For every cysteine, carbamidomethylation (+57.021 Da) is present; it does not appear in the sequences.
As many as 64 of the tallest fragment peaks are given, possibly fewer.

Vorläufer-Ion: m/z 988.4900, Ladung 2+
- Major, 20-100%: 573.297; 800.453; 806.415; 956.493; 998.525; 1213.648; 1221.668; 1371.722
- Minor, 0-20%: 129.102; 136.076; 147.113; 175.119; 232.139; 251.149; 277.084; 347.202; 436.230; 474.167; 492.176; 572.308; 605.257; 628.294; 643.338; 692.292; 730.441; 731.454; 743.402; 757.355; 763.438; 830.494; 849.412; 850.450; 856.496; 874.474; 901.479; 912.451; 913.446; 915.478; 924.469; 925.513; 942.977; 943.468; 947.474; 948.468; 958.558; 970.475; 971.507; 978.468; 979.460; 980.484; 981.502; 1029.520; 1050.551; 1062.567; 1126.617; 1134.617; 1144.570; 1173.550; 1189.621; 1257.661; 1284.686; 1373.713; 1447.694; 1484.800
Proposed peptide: M(ox)ESQLSASKPTGGLPETAR
Estimated probability: 0.99
Modifications: oxidation on M1
Chemical formula: C81H138N24O31S
Monoisotopic mass: 1974.9681 Da
Precursor error: -1.3 ppm
Explained intensity: 50%
From protein: Microtubule-actin cross-linking factor 1, isoforms 6/7 (MACF1, O94854)
Location: 2478-2496
Residues the ladder does not order: M1-E2, S3-Q4, P10-G12, G13-L14, P15-E16, T17-A18
What each peak is: 175.119 = y1; 277.084 = b2; 347.202 = y3; 474.167 = b4-H2O; 492.176 = b4; 573.297 = y5; 605.257 = b5; 628.294 = b6-CH4SO; 692.292 = b6; 743.402 = y7; 850.450 = y17^2; 956.493 = prec-CH4SO^2; 981.502 = y10-NH3; 998.525 = y10; 1126.617 = y11; 1213.648 = y12; 1284.686 = y13; 1371.722 = y14; 1484.800 = y15

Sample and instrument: The specimen is from Homo sapiens. Recorded for this sample: run type: fraction series; strain: HEK293; material: cells; dose: 250 µg peptide; fraction: 04. Protease for the digest: trypsin. How were the ions fragmented? By HCD.